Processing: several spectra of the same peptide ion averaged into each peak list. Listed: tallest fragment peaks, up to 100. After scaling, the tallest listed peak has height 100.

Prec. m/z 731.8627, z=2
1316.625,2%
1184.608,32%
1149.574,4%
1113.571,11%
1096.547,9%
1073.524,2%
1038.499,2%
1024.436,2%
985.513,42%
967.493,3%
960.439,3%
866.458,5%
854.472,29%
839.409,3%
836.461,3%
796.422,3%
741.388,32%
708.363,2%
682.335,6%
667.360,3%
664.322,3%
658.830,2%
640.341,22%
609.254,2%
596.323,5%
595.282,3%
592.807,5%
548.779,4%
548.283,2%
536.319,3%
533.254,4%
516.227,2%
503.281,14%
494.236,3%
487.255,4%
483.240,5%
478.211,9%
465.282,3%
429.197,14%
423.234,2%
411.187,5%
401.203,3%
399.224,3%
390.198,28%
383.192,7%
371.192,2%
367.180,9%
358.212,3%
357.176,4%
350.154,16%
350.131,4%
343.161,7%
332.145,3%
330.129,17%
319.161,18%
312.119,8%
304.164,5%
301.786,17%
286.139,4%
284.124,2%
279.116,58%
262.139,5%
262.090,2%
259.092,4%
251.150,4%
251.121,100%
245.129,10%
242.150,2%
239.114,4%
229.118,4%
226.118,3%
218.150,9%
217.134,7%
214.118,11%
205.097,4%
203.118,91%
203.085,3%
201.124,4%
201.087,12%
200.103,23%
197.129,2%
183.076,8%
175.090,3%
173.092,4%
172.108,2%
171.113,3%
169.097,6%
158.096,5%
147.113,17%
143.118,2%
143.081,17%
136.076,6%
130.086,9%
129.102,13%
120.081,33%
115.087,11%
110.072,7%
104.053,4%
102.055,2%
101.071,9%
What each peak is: 101.07 imm. Q, 104.05 imm. M, 110.07 imm. H, 120.08 imm. F, 129.10 y1-H2O+, 130.09 y1-NH3+, 147.11 y1+, 172.11 AQ-CO internal, 175.09 MA-CO internal, 200.10 AQ internal, 203.09 MA internal, 217.13 ML-CO internal, 239.11 TH internal, 242.15 IAG internal, 245.13 ML internal, 251.12 a2+, 251.15 HI internal, 262.14 y2+, 279.12 b2+, 319.16 y3+, 332.15 b3-H2O+, 350.15 b3+, 357.18 IAGD internal, 390.20 y4+, 423.23 THIA internal, 465.28 LTHI internal, 478.21 b4+, 483.24 MLTH internal, 503.28 y5+, 548.28 y10-H2O++, 548.78 y10-NH3++, 592.81 y11++, 609.25 b5+, 640.34 y6+, 741.39 y7+, 836.46 y8-H2O+, 854.47 y8+, 960.44 b8+, 967.49 y9-H2O+, 985.51 y9+, 1073.52 b9+, 1096.55 y10-NH3+, 1113.57 y10+, 1184.61 y11+
First choice: FMAQMLTHIAGDK [high]
PTMs: none
Formula: C64H103N17O18S2
Taxon: Escherichia coli
Residues whose order the peaks leave open: F1-M2

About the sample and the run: organism=Escherichia coli. Tandem mass spectra were obtained by HCD.